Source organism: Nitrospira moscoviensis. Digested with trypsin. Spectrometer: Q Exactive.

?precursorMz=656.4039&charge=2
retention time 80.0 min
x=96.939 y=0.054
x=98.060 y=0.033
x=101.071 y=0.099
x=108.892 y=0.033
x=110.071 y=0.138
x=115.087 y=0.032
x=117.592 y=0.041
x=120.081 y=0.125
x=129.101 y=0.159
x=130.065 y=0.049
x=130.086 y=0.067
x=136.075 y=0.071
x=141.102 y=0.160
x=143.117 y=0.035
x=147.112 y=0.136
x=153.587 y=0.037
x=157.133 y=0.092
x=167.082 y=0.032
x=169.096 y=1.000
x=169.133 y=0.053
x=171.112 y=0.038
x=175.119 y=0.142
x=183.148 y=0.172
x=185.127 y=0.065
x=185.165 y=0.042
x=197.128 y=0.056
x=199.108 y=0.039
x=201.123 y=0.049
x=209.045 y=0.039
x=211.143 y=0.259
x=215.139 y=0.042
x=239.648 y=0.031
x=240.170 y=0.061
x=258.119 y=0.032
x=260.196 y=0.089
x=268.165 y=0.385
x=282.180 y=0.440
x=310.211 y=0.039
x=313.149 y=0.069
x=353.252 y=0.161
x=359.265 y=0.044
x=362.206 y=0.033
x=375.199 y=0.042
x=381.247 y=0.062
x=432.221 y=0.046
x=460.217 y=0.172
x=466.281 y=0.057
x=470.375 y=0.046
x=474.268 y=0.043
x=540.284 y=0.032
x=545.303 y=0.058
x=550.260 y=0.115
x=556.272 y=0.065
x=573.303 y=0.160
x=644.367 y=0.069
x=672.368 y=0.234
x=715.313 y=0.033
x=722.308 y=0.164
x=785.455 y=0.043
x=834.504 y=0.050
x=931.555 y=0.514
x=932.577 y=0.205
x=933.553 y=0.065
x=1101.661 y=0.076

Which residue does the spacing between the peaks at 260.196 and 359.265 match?
The gap is 99.069, which matches valine (V), residue mass 99.068.

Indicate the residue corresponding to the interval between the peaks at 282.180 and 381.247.
Taking the difference yields 99.067, in agreement with valine (V), residue mass 99.068.

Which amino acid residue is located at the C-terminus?
Lysine, K.

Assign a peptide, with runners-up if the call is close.
IPAVPTNFLVIK, firm

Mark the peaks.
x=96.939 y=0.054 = none
x=98.060 y=0.033 = none
x=101.071 y=0.099 = none
x=108.892 y=0.033 = none
x=110.071 y=0.138 = none
x=115.087 y=0.032 = none
x=117.592 y=0.041 = none
x=120.081 y=0.125 = imm F
x=129.101 y=0.159 = y1-18
x=130.065 y=0.049 = none
x=130.086 y=0.067 = y1-17
x=136.075 y=0.071 = none
x=141.102 y=0.160 = none
x=143.117 y=0.035 = none
x=147.112 y=0.136 = y1
x=153.587 y=0.037 = none
x=157.133 y=0.092 = none
x=167.082 y=0.032 = none
x=169.096 y=1.000 = none
x=169.133 y=0.053 = none
x=171.112 y=0.038 = none
x=175.119 y=0.142 = none
x=183.148 y=0.172 = a2
x=185.127 y=0.065 = none
x=185.165 y=0.042 = none
x=197.128 y=0.056 = none
x=199.108 y=0.039 = none
x=201.123 y=0.049 = none
x=209.045 y=0.039 = none
x=211.143 y=0.259 = b2
x=215.139 y=0.042 = none
x=239.648 y=0.031 = none
x=240.170 y=0.061 = none
x=258.119 y=0.032 = none
x=260.196 y=0.089 = y2
x=268.165 y=0.385 = internal-PAV
x=282.180 y=0.440 = b3
x=310.211 y=0.039 = none
x=313.149 y=0.069 = internal-PTN
x=353.252 y=0.161 = a4
x=359.265 y=0.044 = y3
x=362.206 y=0.033 = none
x=375.199 y=0.042 = internal-NFL
x=381.247 y=0.062 = b4
x=432.221 y=0.046 = none
x=460.217 y=0.172 = internal-PTNF
x=466.281 y=0.057 = y8(2+)
x=470.375 y=0.046 = none
x=474.268 y=0.043 = internal-NFLV
x=540.284 y=0.032 = none
x=545.303 y=0.058 = none
x=550.260 y=0.115 = none
x=556.272 y=0.065 = none
x=573.303 y=0.160 = internal-PTNFL
x=644.367 y=0.069 = none
x=672.368 y=0.234 = internal-PTNFLV
x=715.313 y=0.033 = none
x=722.308 y=0.164 = none
x=785.455 y=0.043 = none
x=834.504 y=0.050 = y7
x=931.555 y=0.514 = y8
x=932.577 y=0.205 = none
x=933.553 y=0.065 = none
x=1101.661 y=0.076 = y10

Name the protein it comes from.
Putative ATP-dependent DNA helicase Lhr (NITMOv2_1042, A0A0K2G950), residues 1414 to 1425.